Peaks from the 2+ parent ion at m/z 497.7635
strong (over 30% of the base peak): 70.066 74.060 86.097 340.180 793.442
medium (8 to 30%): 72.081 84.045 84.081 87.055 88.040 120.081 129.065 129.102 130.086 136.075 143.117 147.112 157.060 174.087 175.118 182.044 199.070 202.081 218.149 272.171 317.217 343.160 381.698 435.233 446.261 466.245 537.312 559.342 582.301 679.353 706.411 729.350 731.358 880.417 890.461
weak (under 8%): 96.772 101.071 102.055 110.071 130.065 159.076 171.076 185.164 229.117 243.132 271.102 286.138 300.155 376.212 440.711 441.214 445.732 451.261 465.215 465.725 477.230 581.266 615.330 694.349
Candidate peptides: {"NSSFIEVAK": "firm"}
Bond coverage: 7 of 8 | Neutral mass: 993.512 Da
Marked peaks: imm(V) at 72.081; imm(E-H2O) at 84.045; imm(K-NH3) at 84.081; imm(L/I) at 86.097; a1 at 87.055; imm(E) at 102.055; imm(F) at 120.081; y1-H2O at 129.102; y1-NH3 at 130.086; y1 at 147.112; a2 at 174.087; b2 at 202.081; y2 at 218.149; b3-H2O at 271.102; int. EVA at 300.155; y3 at 317.217; y4 at 446.261; int. SFIE at 477.230; y5 at 559.342; y6 at 706.411; y7 at 793.442

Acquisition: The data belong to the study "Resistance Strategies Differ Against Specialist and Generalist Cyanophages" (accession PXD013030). Proteins extracted in 2% SDC with sonication, reduced, alkylated and digested twice with trypsin, desalted on C18 tips; label-free reverse-phase nanoLC (180 min gradient) on a Q Exactive Plus, positive mode, top-10 HCD. The sample: organism: Synechococcus; treatment: cyanophage infection. Protease used: trypsin. The technique used to fragment the peptides was HCD.